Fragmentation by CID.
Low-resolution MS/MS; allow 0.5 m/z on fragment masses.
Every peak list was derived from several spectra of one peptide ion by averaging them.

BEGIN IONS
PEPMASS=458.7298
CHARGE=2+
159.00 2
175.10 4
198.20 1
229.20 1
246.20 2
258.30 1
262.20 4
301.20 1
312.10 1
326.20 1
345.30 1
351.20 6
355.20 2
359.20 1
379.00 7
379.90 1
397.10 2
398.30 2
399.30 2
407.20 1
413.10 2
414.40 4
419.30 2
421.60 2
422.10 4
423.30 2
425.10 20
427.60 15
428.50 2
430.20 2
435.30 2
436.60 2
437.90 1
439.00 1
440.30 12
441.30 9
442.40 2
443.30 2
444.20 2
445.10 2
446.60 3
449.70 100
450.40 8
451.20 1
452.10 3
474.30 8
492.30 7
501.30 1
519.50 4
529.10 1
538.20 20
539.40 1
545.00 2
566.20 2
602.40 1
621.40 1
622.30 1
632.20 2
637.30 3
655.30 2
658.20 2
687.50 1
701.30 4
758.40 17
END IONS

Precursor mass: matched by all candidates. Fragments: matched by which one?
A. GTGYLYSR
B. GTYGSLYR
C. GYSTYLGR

The answer is GTGYLYSR, option A.

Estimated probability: 0.99
Marked peaks: [(449.70, "precursor-H2O++"), (425.10, "y3"), (538.20, "y4"), (758.40, "y6"), (474.30, "b5-H2O"), (379.00, "b4"), (492.30, "b5"), (262.20, "y2"), (701.30, "y5"), (175.10, "y1"), (637.30, "b6-H2O"), (655.30, "b6"), (430.20, "y7++"), (379.90, "b4 isotope")]